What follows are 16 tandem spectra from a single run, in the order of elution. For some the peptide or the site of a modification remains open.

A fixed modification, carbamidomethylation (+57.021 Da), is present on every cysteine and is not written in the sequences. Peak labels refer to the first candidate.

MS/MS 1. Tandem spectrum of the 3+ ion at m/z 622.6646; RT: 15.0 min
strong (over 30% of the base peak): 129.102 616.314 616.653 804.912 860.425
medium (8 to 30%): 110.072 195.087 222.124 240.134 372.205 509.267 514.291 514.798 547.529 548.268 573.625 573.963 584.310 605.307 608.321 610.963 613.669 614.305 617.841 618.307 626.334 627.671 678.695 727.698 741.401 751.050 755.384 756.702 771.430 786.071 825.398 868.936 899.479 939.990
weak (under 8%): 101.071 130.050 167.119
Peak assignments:
* 101.071 = imm. Q
* 110.072 = imm. H
* 240.134 = b2-NH3
* 514.291 = y8++
* 614.305 = b5
* 616.314 = b10++
* 616.653 = precursor-NH3+++
* 626.334 = y10++
* 755.384 = y12++
* 771.430 = y6
* 804.912 = y13++
* 860.425 = y14-NH3++
* 868.936 = y14++
* 899.479 = y7
Likeliest peptide: KQVEESHKQHLARQF picked at isotope +1
Confidence in the match: 99%
Elemental formula: C81H129N27O24
Theoretical neutral mass: 1863.9704 Da
Matched intensity: 45%
Protein's organism: Homo sapiens

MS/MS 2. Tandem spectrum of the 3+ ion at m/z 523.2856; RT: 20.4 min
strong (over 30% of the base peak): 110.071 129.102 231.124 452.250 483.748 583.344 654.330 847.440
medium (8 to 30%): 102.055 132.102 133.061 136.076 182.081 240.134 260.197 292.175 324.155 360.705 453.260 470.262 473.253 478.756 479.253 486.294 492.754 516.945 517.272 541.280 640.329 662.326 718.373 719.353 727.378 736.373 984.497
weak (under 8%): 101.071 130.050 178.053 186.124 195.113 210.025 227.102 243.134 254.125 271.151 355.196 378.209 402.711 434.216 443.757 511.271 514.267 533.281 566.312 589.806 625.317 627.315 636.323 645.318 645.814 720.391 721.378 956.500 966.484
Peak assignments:
* 102.055 = imm. E
* 110.071 = imm. H
* 132.102 = y1
* 136.076 = imm. Y
* 186.124 = internal GK
* 195.113 = internal PP
* 227.102 = internal PE
* 254.125 = b2-NH3
* 260.197 = y2
* 271.151 = b2
* 292.175 = y5++
* 324.155 = internal PPE
* 355.196 = internal PEK
* 360.705 = y6++
* 434.216 = b3
* 452.250 = internal PPEK
* 453.260 = y8++
* 483.748 = b8-H2O++
* 486.294 = y4
* 492.754 = b8++
* 516.945 = precursor-H2O+++
* 517.272 = precursor-NH3+++
* 533.281 = b4
* 541.280 = b9++
* 566.312 = y5-NH3
* 583.344 = y5
* 589.806 = b10++
* 640.329 = y11-NH3++
* 645.318 = b11-H2O++
* 645.814 = b11-NH3++
* 654.330 = b11++
* 662.326 = b5
* 718.373 = b12++
* 719.353 = b6
* 847.440 = b7
* 956.500 = a8
* 966.484 = b8-H2O
* 984.497 = b8
Likeliest peptide: NRYVEGKHPPEKL picked at isotope +1
Confidence in the match: 99%
Elemental formula: C70H111N21O20
Theoretical neutral mass: 1565.8314 Da
Matched intensity: 66%
Protein's organism: Homo sapiens

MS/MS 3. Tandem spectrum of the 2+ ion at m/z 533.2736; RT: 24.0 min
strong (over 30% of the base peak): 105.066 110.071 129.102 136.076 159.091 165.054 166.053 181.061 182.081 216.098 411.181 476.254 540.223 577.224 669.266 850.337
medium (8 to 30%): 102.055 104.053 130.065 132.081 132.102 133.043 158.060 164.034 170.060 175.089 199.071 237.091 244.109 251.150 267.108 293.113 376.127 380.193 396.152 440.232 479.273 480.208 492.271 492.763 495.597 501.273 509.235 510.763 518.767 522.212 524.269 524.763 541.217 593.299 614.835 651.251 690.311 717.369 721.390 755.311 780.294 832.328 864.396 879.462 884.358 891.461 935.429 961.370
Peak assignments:
* 102.055 = y1-CH4SO
* 104.053 = imm. M
* 159.091 = imm. W
* 166.053 = y1
* 237.091 = y2
* 244.109 = b2
* 440.232 = y8++
* 480.208 = y4
* 501.273 = precursor-CH4SO++
* 524.269 = precursor-H2O++
* 524.763 = precursor-NH3++
* 593.299 = y5
* 721.390 = y6
* 879.462 = y8
Likeliest peptide: WGTKIKDAM(ox)
Confidence in the match: 98%
Elemental formula: C47H76N12O14S
Theoretical neutral mass: 1064.5325 Da
Matched intensity: 19%
Protein's organism: Bos taurus
Specificity: one end was not made by the enzyme

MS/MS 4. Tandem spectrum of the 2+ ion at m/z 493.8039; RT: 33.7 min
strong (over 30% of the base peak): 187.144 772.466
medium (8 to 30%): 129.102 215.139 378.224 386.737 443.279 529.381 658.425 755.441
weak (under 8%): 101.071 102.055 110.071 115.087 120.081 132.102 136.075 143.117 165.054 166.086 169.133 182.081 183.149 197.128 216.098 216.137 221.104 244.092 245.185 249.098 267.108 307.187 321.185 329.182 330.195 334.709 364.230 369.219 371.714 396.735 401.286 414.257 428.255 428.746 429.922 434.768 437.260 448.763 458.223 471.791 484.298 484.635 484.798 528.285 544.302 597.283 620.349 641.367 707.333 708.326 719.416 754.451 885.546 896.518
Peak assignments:
* 102.055 = imm. E
* 132.102 = y1
* 187.144 = a2
* 197.128 = b2-H2O
* 215.139 = b2
* 216.098 = internal NE-CO
* 244.092 = internal NE
* 245.185 = y2
* 329.182 = b3
* 371.714 = b6++
* 378.224 = y6-NH3++
* 386.737 = y6++
* 401.286 = y3
* 428.255 = b7++
* 434.768 = y7-NH3++
* 443.279 = y7++
* 458.223 = b4
* 484.798 = precursor-H2O++
* 528.285 = internal NEKR
* 529.381 = y4
* 658.425 = y5
* 754.451 = y6-H2O
* 755.441 = y6-NH3
* 772.466 = y6
* 885.546 = y7
Likeliest peptide: TLNEKRIL
Confidence in the match: 99%
Elemental formula: C43H79N13O13
Theoretical neutral mass: 985.5920 Da
Matched intensity: 74%
Specificity: one end was not made by the enzyme

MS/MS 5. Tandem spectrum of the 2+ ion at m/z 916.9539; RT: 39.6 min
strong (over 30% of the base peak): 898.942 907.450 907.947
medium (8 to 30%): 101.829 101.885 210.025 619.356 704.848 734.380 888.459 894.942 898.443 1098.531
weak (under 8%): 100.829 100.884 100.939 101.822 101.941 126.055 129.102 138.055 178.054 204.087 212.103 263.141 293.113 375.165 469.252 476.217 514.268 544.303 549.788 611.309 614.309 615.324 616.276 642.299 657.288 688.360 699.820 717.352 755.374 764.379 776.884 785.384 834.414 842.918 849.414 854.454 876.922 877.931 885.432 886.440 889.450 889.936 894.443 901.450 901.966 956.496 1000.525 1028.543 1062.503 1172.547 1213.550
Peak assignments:
* 212.103 = b3
* 263.141 = y2
* 469.252 = b5
* 619.356 = y5
* 717.352 = y6-NH3
* 734.380 = y6
* 776.884 = b15-NH3++
* 785.384 = b15++
* 849.414 = y7
* 854.454 = b9
* 907.450 = precursor-H2O++
* 907.947 = precursor-NH3++
* 1098.531 = b11
* 1213.550 = b12
Likeliest peptide: GPGTRSAAREDDSIRPF picked at isotope +1
Confidence in the match: 90%
Elemental formula: C76H122N26O27
Theoretical neutral mass: 1830.8973 Da
Matched intensity: 47%
Protein's organism: Homo sapiens

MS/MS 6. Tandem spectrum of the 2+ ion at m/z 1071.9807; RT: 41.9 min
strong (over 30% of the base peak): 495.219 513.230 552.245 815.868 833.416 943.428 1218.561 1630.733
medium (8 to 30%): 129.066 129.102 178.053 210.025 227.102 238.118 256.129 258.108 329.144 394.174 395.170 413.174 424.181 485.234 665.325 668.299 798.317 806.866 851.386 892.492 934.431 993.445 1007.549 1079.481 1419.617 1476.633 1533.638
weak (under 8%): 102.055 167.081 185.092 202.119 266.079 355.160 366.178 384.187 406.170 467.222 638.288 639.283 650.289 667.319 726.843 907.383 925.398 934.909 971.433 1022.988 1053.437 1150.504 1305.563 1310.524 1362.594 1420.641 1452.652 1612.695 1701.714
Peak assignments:
* 102.055 = imm. E
* 129.066 = b2
* 167.081 = internal PS-H2O
* 185.092 = internal PS
* 227.102 = internal EP
* 238.118 = internal PSA-H2O
* 256.129 = internal PSA
* 258.108 = b3
* 266.079 = y2
* 355.160 = b4
* 394.174 = y3
* 413.174 = internal PGGGGS
* 424.181 = b5-H2O
* 467.222 = internal PSAPGG
* 485.234 = a6
* 495.219 = y4
* 513.230 = b6
* 552.245 = y5
* 665.325 = y6
* 806.866 = y18-H2O++
* 815.868 = y18++
* 833.416 = y8
* 851.386 = y19++
* 907.383 = b12-H2O
* 925.398 = b12
* 934.431 = y21-H2O++
* 934.909 = y21-NH3++
* 943.428 = y21++
* 993.445 = y9
* 1079.481 = b14
* 1150.504 = b15
* 1218.561 = y12
* 1310.524 = b16
* 1362.594 = y14
* 1419.617 = y15
* 1476.633 = y16
* 1612.695 = y18-H2O
* 1630.733 = y18
Likeliest peptide: GAEPSAPGGGGSPGACPALGTKSC
Confidence in the match: 99%
Elemental formula: C86H139N27O33S2
Theoretical neutral mass: 2141.9470 Da
Matched intensity: 77%
Protein's organism: Homo sapiens
Specificity: one end was not made by the enzyme

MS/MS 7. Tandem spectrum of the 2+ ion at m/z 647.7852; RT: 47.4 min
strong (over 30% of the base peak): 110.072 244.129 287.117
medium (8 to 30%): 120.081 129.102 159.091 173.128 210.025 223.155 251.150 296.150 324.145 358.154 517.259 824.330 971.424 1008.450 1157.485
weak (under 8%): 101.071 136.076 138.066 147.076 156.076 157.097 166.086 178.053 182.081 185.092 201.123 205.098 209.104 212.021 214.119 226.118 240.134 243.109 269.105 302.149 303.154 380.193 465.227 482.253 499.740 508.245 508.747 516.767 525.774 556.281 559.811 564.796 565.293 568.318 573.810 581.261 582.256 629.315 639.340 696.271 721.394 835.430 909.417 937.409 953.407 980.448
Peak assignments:
* 101.071 = imm. Q
* 110.072 = imm. H
* 159.091 = imm. W
* 209.104 = internal AH
* 269.105 = y2-H2O
* 287.117 = y2
* 296.150 = a2
* 324.145 = b2
* 358.154 = y3
* 696.271 = b5
* 824.330 = b6
* 909.417 = a7
* 937.409 = b7
* 953.407 = y8-H2O
* 971.424 = y8
* 1008.450 = b8
Likeliest peptide: HWEQDQIAHM
Confidence in the match: 99%
Elemental formula: C56H79N17O17S
Theoretical neutral mass: 1293.5561 Da
Matched intensity: 44%
Protein's organism: Homo sapiens
Specificity: one end was not made by the enzyme

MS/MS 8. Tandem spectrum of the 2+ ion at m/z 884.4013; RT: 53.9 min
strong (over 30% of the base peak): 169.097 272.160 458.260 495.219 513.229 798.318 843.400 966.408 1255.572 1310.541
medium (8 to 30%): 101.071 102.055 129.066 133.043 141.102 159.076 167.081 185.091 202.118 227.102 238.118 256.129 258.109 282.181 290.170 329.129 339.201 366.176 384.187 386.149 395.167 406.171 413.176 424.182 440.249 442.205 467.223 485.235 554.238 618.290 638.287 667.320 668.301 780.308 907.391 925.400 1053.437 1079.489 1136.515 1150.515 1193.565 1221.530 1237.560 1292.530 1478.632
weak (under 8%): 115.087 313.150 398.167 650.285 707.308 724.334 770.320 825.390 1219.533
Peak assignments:
* 101.071 = a2
* 102.055 = y1-H2O
* 129.066 = b2
* 133.043 = imm. C(cam)
* 141.102 = internal AP-CO
* 159.076 = y2-H2O
* 167.081 = internal PS-H2O
* 169.097 = internal AP
* 185.091 = internal PS
* 227.102 = internal EP
* 238.118 = internal PSA-H2O
* 256.129 = internal PSA
* 258.109 = b3
* 272.160 = y3-H2O
* 282.181 = internal PAL
* 290.170 = y3
* 313.150 = internal SAPG
* 329.129 = internal ACP
* 339.201 = internal PALG
* 386.149 = internal PGAC
* 413.176 = internal PGGGGS
* 424.182 = b5-H2O
* 440.249 = y5-H2O
* 458.260 = y5
* 467.223 = internal PSAPGG
* 485.235 = a6
* 495.219 = b6-H2O
* 513.229 = b6
* 554.238 = internal PGACPA
* 618.290 = y6
* 825.390 = y9-H2O
* 843.400 = y9
* 907.391 = b12-H2O
* 925.400 = b12
* 1150.515 = b15
* 1237.560 = y15-H2O
* 1255.572 = y15
* 1292.530 = b16-H2O
* 1310.541 = b16
* 1478.632 = b18
Likeliest peptide: GAEPSAPGGGGSPGACPALGT
Confidence in the match: 90%
Elemental formula: C72H114N22O28S
Theoretical neutral mass: 1766.7894 Da
Matched intensity: 74%
Protein's organism: Homo sapiens
Specificity: one end was not made by the enzyme

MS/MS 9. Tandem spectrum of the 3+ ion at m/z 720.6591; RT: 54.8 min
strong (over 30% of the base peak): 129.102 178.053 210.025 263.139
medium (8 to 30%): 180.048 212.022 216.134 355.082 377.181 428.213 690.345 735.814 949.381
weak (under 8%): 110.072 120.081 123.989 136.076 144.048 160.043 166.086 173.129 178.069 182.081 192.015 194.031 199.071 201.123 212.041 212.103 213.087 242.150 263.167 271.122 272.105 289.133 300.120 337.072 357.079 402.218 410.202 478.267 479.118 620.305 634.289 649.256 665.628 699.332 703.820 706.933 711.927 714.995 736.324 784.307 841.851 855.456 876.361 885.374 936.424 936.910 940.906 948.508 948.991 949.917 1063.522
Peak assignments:
* 120.081 = imm. F
* 166.086 = y1
* 263.139 = y2
* 271.122 = b2-H2O
* 272.105 = b2-NH3
* 289.133 = b2
* 300.120 = internal PDS
* 402.218 = b3
* 428.213 = internal PDSK
* 478.267 = y4
* 690.345 = y6
* 735.814 = b12++
* 841.851 = b14++
* 876.361 = b15-H2O++
* 885.374 = b15++
* 936.424 = y16++
* 940.906 = b16-NH3++
Likeliest peptide: CKLEEM(ox)GFKDTDPDSKPF
Confidence in the match: 90%
Elemental formula: C93H142N22O33S2
Theoretical neutral mass: 2158.9551 Da
Matched intensity: 27%
Specificity: one end was not made by the enzyme

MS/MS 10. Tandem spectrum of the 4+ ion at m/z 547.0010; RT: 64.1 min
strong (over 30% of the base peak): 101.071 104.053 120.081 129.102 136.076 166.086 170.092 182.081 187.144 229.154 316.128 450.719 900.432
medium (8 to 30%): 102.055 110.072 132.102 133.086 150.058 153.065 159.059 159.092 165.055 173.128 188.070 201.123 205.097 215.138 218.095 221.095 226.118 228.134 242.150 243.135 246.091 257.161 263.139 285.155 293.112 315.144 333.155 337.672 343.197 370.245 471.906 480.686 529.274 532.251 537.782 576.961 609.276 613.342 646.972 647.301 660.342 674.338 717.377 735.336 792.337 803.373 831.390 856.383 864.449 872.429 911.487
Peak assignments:
* 102.055 = imm. E
* 104.053 = imm. M
* 110.072 = imm. H
* 120.081 = imm. F
* 136.076 = imm. Y
* 166.086 = y1
* 218.095 = a2
* 246.091 = b2
* 337.672 = y5++
* 450.719 = y7++
* 532.251 = y8++
* 609.276 = y14+++
* 646.972 = y15+++
* 647.301 = y15+++ isotope
* 674.338 = y5
* 792.337 = y12++
* 803.373 = y6
* 856.383 = y13++
* 900.432 = y7
Likeliest peptide: NMINKDFEEYPEHRTNF picked at isotope +1
Confidence in the match: 98%
Elemental formula: C96H138N26O31S
Theoretical neutral mass: 2182.9742 Da
Matched intensity: 40%
Protein's organism: Homo sapiens

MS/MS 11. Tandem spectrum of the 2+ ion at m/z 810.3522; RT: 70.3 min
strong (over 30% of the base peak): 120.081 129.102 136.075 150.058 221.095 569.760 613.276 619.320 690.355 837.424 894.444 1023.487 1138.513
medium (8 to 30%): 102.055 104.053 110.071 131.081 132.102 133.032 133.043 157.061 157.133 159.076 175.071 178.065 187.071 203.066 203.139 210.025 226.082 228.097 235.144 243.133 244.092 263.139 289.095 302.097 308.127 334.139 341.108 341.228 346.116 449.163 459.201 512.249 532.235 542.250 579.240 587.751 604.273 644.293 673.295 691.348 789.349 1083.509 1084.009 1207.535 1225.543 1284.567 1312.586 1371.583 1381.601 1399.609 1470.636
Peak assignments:
* 102.055 = imm. E
* 104.053 = imm. M
* 120.081 = imm. F
* 131.081 = internal SA-CO
* 136.075 = imm. Y
* 150.058 = y1
* 157.061 = internal SS-H2O
* 157.133 = a2
* 159.076 = internal SA
* 175.071 = internal SS
* 187.071 = internal DA
* 203.066 = internal DS
* 221.095 = y2
* 302.097 = internal GED
* 308.127 = y3
* 334.139 = internal DAF
* 341.228 = b3
* 449.163 = internal FGED
* 512.249 = b9++
* 569.760 = b10++
* 604.273 = b11-H2O++
* 613.276 = b11++
* 619.320 = b5
* 690.355 = b6
* 837.424 = b7
* 894.444 = b8
* 1023.487 = b9
* 1138.513 = b10
* 1207.535 = b11-H2O
* 1225.543 = b11
* 1312.586 = b12
* 1381.601 = b13-H2O
* 1399.609 = b13
* 1470.636 = b14
Likeliest peptide: AIRYDAFGEDSSSAM
Confidence in the match: 99%
Elemental formula: C68H102N18O26S
Theoretical neutral mass: 1618.6933 Da
Matched intensity: 70%
Protein's organism: Homo sapiens
Specificity: one end was not made by the enzyme

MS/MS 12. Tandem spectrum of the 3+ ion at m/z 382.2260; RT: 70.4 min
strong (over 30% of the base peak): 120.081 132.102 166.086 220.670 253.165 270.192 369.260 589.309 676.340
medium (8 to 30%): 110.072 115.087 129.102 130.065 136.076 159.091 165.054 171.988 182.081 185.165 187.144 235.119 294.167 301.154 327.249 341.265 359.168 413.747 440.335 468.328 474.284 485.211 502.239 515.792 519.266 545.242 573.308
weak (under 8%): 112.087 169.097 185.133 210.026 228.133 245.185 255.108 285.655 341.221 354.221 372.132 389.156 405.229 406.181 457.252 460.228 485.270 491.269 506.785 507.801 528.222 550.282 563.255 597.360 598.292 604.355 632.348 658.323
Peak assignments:
* 112.087 = imm. R-NH3
* 132.102 = y1
* 159.091 = imm. W
* 185.133 = b3++
* 253.165 = b2-NH3
* 270.192 = b2
* 341.265 = a3
* 359.168 = internal SDR
* 369.260 = b3
* 413.747 = b7++
* 440.335 = a4
* 457.252 = y3-NH3
* 468.328 = b4
* 474.284 = y3
* 506.785 = b8++
* 515.792 = y8++
* 545.242 = internal SDRW
* 589.309 = y4
* 658.323 = y5-H2O
* 676.340 = y5
Likeliest peptide: IRVVSDRWL picked at isotope +1
Confidence in the match: 99%
Elemental formula: C52H86N16O13
Theoretical neutral mass: 1142.6560 Da
Matched intensity: 52%
Protein's organism: Homo sapiens

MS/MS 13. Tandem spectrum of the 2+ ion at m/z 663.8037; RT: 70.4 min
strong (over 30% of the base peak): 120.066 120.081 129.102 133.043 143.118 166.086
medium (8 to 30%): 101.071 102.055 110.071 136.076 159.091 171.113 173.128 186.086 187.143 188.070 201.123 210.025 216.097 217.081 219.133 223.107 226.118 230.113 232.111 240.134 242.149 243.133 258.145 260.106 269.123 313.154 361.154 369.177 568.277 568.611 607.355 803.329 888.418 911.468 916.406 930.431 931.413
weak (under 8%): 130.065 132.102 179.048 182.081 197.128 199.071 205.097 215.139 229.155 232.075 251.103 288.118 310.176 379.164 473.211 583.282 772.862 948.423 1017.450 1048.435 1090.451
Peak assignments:
* 102.055 = y1-H2O
* 120.066 = y1
* 120.081 = imm. F
* 133.043 = imm. C(cam)
* 143.118 = a2
* 171.113 = b2
* 201.123 = y2-H2O
* 219.133 = y2
* 240.134 = b3-H2O
* 258.145 = b3
* 288.118 = internal SEA
* 361.154 = y3-H2O
* 369.177 = b4-H2O
* 379.164 = y3
* 930.431 = b10-H2O
* 931.413 = b10-NH3
Likeliest peptide: GLSEAGFNTACVT
Confidence in the match: 90%
Elemental formula: C55H87N15O21S
Theoretical neutral mass: 1325.5922 Da
Matched intensity: 38%
Protein's organism: Homo sapiens
Specificity: one end was not made by the enzyme

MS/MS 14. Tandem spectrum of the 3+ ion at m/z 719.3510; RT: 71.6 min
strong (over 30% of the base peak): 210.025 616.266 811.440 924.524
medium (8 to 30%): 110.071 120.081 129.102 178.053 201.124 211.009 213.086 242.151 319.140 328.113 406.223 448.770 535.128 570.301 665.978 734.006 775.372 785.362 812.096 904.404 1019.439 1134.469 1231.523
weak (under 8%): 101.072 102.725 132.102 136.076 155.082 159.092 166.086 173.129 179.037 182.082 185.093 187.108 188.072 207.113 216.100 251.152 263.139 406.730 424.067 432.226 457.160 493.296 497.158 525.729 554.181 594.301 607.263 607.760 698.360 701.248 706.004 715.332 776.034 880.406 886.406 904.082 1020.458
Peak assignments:
* 101.072 = imm. Q
* 110.071 = imm. H
* 136.076 = imm. Y
* 182.082 = y1
* 185.093 = internal PD-CO
* 213.086 = internal PD
* 242.151 = b2
* 251.152 = internal LH
* 319.140 = y2
* 328.113 = internal PDD
* 406.223 = b8++
* 432.226 = y3
* 607.263 = y11-H2O++
* 607.760 = y11-NH3++
* 616.266 = y11++
* 775.372 = y7
* 811.440 = b8
* 886.406 = y8-H2O
* 904.404 = y8
* 924.524 = b9
* 1019.439 = y9
* 1134.469 = y10
* 1231.523 = y11
Likeliest peptide: LQARAGVDLPDDEGNTALHY picked at isotope +1
Confidence in the match: 99%
Elemental formula: C92H143N27O33
Theoretical neutral mass: 2154.0342 Da
Matched intensity: 51%
Protein's organism: Homo sapiens

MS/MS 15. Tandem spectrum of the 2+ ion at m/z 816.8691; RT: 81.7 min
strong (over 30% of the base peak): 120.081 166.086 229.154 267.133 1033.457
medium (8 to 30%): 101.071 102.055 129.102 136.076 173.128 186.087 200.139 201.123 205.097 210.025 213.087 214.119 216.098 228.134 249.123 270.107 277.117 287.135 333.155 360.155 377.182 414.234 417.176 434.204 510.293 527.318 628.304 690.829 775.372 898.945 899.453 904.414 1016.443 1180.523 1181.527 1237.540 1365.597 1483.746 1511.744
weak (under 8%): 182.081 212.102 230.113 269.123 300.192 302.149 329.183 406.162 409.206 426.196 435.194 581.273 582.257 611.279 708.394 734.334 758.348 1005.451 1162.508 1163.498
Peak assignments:
* 101.071 = imm. Q
* 102.055 = imm. E
* 120.081 = imm. F
* 166.086 = y1
* 186.087 = internal GQ
* 200.139 = b2
* 205.097 = internal FG
* 212.102 = internal QT-H2O
* 230.113 = internal QT
* 249.123 = y2-H2O
* 267.133 = y2
* 269.123 = internal GQT-H2O
* 277.117 = internal FE
* 287.135 = internal GQT
* 329.183 = b3
* 333.155 = internal GQF
* 377.182 = y3-H2O
* 406.162 = internal FEE
* 426.196 = b4-NH3
* 434.204 = y4-H2O
* 581.273 = y5-H2O
* 582.257 = y5-NH3
* 611.279 = b6-NH3
* 628.304 = b6
* 758.348 = b7-NH3
* 775.372 = b7
* 904.414 = b8
* 1033.457 = b9
* 1162.508 = b10-H2O
* 1163.498 = b10-NH3
* 1180.523 = b10
* 1181.527 = b10 isotope
* 1237.540 = b11
* 1365.597 = b12
Likeliest peptide: KAENGQFEEFGQTF picked at isotope +1
Confidence in the match: 99%
Elemental formula: C73H102N18O25
Theoretical neutral mass: 1630.7264 Da
Matched intensity: 56%
Protein's organism: Homo sapiens

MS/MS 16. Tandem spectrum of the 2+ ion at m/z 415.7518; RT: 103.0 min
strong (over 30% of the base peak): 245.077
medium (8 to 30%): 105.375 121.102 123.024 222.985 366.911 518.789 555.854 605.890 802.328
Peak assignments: none made
Likeliest peptide: none found

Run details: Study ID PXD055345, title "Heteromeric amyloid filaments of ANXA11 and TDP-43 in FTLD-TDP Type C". Sample from Homo sapiens. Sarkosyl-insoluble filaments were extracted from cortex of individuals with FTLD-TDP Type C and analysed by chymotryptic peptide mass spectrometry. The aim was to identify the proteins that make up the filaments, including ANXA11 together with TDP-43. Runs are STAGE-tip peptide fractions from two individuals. Recorded for this sample: material: prefrontal cortex, sarkosyl-insoluble filament extract; clinical group: FTLD-TDP type C; extract: sarkosyl-insoluble, chymotrypsin digest; fraction: 2. Proteolysis was carried out with chymotrypsin. Instrument: Q Exactive Plus; fragmentation: HCD.